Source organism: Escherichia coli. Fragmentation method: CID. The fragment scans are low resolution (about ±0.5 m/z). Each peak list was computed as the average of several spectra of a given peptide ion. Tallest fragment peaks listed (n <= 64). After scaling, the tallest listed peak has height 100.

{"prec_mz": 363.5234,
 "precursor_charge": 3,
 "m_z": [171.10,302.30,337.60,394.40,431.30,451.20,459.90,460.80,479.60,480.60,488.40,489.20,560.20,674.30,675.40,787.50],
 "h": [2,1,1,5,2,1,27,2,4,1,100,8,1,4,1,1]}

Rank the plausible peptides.
LGMINEFHK
Confidence in the match: almost certain, 99%

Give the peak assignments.
y8++ (488.40), y7++ (459.90), y5 (674.30), b2 (171.10), y5 isotope (675.40)

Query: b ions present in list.
b2.

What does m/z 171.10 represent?
You are looking at b2 at m/z 171.10, which corresponds to the first 2 residues (LG), charge 1+.

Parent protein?
[Ribosomal protein uS5]-alanine N-acetyltransferase (rimJ, P0A948), residues 63 to 71.